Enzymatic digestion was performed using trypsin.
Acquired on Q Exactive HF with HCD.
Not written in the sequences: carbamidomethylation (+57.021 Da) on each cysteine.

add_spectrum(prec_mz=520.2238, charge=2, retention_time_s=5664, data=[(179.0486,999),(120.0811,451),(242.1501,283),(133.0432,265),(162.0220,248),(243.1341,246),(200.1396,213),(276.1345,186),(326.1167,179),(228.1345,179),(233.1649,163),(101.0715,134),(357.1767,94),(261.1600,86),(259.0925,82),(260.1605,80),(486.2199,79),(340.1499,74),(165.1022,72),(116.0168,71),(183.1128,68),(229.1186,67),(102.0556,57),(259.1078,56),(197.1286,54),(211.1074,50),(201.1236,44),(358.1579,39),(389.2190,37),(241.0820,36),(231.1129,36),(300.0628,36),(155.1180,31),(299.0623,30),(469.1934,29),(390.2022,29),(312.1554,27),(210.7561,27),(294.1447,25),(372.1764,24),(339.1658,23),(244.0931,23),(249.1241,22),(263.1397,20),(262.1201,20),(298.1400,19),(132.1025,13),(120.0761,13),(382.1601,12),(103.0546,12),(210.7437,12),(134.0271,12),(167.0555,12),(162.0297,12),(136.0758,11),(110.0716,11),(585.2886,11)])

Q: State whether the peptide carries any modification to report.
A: No.

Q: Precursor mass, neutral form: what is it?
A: Neutral mass: 1038.433 Da; formula: (m/z − 1.00728) × 2.

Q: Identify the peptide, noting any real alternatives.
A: NLEEVEFC
Probability correct: 99%

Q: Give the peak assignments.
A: immonium E (102.0556); immonium F (120.0811); immonium C(cam) (133.0432); y1 (179.0486); a2 (200.1396); int(EV-CO) (201.1236); b2-NH3 (211.1074); b2 (228.1345); int(EV) (229.1186); int(EE-H2O) (241.0820); int(LE) (243.1341); int(EE) (259.0925); y2 (326.1167); b3-H2O (339.1658); b3-NH3 (340.1499); b3 (357.1767); int(LEE) (372.1764); b4-NH3 (469.1934); b4 (486.2199); b5 (585.2886)